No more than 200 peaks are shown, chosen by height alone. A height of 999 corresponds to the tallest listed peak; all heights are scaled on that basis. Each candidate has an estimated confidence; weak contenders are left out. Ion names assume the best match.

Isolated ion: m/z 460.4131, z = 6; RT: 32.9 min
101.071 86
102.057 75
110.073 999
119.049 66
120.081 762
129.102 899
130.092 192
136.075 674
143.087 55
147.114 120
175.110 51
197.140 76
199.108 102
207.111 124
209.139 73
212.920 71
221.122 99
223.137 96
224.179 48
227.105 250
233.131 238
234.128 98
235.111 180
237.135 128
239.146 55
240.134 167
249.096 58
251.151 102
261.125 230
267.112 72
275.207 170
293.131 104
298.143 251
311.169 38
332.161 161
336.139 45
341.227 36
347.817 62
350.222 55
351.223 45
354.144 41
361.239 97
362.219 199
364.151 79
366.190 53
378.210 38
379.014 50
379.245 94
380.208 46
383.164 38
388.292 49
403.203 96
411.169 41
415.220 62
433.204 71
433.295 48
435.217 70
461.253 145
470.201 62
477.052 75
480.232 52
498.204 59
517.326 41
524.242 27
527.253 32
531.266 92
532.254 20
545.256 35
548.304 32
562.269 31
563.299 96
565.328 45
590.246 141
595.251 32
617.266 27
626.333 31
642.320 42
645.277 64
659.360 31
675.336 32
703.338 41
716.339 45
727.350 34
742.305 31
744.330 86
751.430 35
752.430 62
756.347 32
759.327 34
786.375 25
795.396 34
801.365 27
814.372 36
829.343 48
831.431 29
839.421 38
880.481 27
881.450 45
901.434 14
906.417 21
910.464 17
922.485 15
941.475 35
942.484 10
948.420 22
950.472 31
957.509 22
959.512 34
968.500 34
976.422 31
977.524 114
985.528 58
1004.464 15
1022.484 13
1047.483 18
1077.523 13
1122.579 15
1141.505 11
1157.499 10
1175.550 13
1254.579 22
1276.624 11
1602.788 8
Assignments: [(147.114, "y1"), (275.207, "y2"), (388.292, "y3"), (517.326, "y4"), (751.430, "y6"), (251.151, "y6+++"), (880.481, "y7"), (977.524, "y8"), (839.421, "y22+++"), (379.245, "b3"), (985.528, "b9"), (1122.579, "b10"), (727.350, "b13++"), (129.102, "y1-H2O"), (959.512, "y8-H2O"), (224.179, "b2-H2O"), (361.239, "b3-H2O"), (362.219, "b3-NH3"), (968.500, "b9-NH3"), (957.509, "a9"), (332.161, "internal PYA"), (364.151, "internal EAY"), (590.246, "internal PEAYE"), (101.071, "Imm-Q"), (102.057, "Imm-E"), (110.073, "Imm-H"), (120.081, "Imm-F"), (136.075, "Imm-Y")]
Leading candidate: KLHVFSGSEHPYAAQKPEAYEIKK (highly likely, 90%)
Elemental formula: C127H193N33O36 | Bond coverage: 12 of 23 | From protein: Large ribosomal subunit protein uL13 (rplM, Q8NST6) | Position in protein: 121-144 | Taxon: Corynebacterium glutamicum | Observed mass: 2756.435 Da

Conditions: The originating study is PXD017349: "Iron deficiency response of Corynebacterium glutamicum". organism=Corynebacterium glutamicum ATCC 13032. Recorded for this sample: strain: ATCC 13032; genotype: wild type; material: cells; medium: glucose minimal medium; time: late exponential phase; treatment: regular iron; dose: 36 µM iron. Enzymatic digestion was performed using trypsin. MS used: TripleTOF 6600.